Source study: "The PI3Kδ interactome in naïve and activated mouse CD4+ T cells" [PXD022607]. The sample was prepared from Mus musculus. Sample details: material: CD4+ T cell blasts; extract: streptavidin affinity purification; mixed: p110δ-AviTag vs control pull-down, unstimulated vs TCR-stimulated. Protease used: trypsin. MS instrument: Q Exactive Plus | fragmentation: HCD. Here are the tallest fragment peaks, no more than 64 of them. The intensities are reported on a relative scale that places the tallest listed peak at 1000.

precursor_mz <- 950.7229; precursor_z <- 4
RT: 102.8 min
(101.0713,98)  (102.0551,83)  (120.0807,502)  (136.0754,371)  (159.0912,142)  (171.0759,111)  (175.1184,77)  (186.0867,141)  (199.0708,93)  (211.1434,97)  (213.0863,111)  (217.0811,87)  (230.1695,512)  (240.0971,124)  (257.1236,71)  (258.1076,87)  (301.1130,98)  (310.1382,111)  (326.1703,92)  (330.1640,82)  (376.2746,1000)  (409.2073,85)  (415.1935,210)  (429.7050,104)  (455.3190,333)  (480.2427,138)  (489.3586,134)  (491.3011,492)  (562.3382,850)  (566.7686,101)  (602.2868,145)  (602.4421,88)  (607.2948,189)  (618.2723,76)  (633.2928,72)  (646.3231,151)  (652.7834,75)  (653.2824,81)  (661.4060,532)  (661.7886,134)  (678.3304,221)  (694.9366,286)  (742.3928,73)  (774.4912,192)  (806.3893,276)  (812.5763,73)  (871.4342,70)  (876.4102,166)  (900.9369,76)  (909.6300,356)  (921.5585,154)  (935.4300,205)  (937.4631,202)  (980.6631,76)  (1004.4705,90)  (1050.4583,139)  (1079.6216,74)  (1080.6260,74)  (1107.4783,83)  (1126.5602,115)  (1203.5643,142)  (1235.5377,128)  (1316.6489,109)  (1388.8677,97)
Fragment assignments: 376.2746 is y1 +K(tmt) | 491.3011 is y2 +D | 562.3382 is y3 +A | 661.4060 is y4 +V | 774.4912 is y5 +L | 921.5585 is y6 +F | 1079.6216 is y8 +SA | 607.2948 is b3 +(tmt)-M(ox)TE | 678.3304 is b4 +A | 806.3893 is b5 +Q | 935.4300 is b6 +E | 1050.4583 is b7 +D | 1107.4783 is b8 +G | 1235.5377 is b9 +Q | 742.3928 is b5-CH4SO | 871.4342 is b6-CH4SO | 186.0867 is GQ internal | 199.0708 is SE-H2O internal | 217.0811 is SE internal | 240.0971 is QE-H2O internal | 258.1076 is QE internal | 301.1130 is DGQ internal | 330.1640 is SEL internal | 101.0713 is imm(Q) | 102.0551 is imm(E) | 120.0807 is imm(F) | 136.0754 is imm(Y) | 230.1695 is intact tag | 1080.6260 is y8 isotope
Peptide call: (tmt)-M(ox)TEAQEDGQSTSELIGQFGVGFYSAFLVADK(tmt) [0.90]
Modifications: a TMT 6/10/11-plex tag on the N-terminus, oxidation on M1 and a TMT 6/10/11-plex tag on K31; Formula: C163[13C]8H261N37[15N]2O56S; Calculated monoisotopic mass: 3798.8704 Da; Precursor error: -2.1 ppm; Matched intensity: 61%; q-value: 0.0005; From protein: Endoplasmin (Hsp90b1, P08113); Residues whose order the peaks leave open: M1-E3, S10-Y23, S24-A25